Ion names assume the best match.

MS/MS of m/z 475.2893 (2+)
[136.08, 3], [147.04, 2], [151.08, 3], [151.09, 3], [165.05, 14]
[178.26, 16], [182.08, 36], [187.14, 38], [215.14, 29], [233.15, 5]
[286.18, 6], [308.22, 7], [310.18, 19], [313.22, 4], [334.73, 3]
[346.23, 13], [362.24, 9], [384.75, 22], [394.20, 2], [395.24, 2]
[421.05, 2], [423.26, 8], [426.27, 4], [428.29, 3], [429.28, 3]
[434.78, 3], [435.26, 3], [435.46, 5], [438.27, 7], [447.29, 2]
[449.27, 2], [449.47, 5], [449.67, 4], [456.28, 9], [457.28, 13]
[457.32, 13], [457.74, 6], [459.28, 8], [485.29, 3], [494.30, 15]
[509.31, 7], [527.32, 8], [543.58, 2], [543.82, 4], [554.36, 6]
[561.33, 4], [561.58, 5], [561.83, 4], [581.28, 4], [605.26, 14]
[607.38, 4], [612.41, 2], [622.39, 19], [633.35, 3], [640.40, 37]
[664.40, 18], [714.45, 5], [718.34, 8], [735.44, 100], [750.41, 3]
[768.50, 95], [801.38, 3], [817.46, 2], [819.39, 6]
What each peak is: y1 (182.08); y2 (310.18); y3 (423.26); y4 (494.30); y5 (607.38); y6 (664.40); y7 (735.44); b2 (215.14); b3 (286.18); b5 (456.28); b6 (527.32); b7 (640.40); b8 (768.50); b8^2 (384.75); b5-18 (438.27); b6-18 (509.31); b7-18 (622.39); a2 (187.14); a5 (428.29); a7 (612.41); internal ALK (313.22); imm(Y) (136.08)
Potential peptides:
* TLAGLALKY, probability 99%
Modifications: none | Formula: C45H76N10O12 | Calculated monoisotopic mass: 948.5644 Da | Precursor error: -0.4 ppm | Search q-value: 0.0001 | Species: Homo sapiens | Precursor neutral mass: 948.564 Da | Order not shown by the fragments: T1-L2

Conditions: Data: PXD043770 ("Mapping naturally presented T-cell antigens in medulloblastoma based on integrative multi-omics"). The sample analysed here came from Homo sapiens. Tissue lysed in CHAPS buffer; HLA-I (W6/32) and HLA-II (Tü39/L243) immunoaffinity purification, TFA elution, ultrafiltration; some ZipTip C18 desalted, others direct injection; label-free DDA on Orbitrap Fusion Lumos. Protease digestion: not performed. The spectra come from Orbitrap Fusion Lumos, and fragmentation was by CID.